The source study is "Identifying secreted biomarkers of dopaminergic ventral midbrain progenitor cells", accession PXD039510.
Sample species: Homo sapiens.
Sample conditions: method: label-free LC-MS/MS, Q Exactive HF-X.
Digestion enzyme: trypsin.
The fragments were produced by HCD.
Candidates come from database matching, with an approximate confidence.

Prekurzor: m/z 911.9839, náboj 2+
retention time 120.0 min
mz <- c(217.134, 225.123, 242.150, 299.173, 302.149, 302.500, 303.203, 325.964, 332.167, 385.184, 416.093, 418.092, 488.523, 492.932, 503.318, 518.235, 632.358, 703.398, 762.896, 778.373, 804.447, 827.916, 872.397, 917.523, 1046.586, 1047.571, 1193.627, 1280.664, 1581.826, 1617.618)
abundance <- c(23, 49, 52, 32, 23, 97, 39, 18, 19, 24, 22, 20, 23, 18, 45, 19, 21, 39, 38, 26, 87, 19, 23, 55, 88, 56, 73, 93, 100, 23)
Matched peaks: 225.123 -> b2-NH3, 242.150 -> b2, 299.173 -> b3, 302.149 -> internal-GPF, 303.203 -> y3, 503.318 -> y5, 632.358 -> y6, 703.398 -> y7, 762.896 -> y14++, 804.447 -> y8, 917.523 -> y9, 1046.586 -> y10, 1193.627 -> y11, 1280.664 -> y12, 1581.826 -> y15
Sequences that fit: {"LQGPFSFELTAESIGVK": "secure"}
Formula: C84H131N19O26
Theoretical neutral mass: 1821.9513 Da
Mass error: +1.1 ppm
Bonds covered: 11 of 16
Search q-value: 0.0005